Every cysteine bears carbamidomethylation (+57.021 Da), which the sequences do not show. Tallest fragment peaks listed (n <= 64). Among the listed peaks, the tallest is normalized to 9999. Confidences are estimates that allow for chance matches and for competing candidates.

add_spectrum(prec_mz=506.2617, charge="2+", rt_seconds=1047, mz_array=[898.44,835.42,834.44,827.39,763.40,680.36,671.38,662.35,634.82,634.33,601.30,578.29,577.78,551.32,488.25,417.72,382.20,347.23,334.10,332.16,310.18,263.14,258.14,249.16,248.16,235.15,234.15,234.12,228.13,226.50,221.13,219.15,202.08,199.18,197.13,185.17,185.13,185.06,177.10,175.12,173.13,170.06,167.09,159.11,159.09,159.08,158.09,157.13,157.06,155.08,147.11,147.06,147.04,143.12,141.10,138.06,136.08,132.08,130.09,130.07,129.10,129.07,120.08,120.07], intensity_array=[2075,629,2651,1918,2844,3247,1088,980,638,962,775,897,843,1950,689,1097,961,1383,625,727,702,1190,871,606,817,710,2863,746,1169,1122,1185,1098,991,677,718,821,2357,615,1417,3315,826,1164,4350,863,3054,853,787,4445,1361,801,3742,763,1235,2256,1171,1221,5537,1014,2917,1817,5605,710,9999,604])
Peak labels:
147.11 → y1 +K
234.15 → y2 +S
347.23 → y3 +L
551.32 → y5 +GF
680.36 → y6 +E
827.39 → y7 +M(ox)
898.44 → y8 +A
185.13 → b2 +LA
332.16 → b3 +M(ox)
129.10 → y1-H2O
130.09 → y1-NH3
662.35 → y6-H2O
763.40 → y7-CH4SO
157.13 → a2
120.08 → imm. F
235.15 → y2 iso1
Sequence: LAM(ox)EGFLSK (prob. 0.99)
Formula: C45H74N10O14S | Theoretical neutral mass: 1010.5107 Da | Residues whose order the peaks leave open: G5-F6

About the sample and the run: Sample organism: Arabidopsis thaliana. Recorded for this sample: material: anthers; time: flower stage 12-15; extract: immunoprecipitate. Proteins were subjected to digestion with trypsin. The instrument in this experiment was LTQ; ions were fragmented by HCD.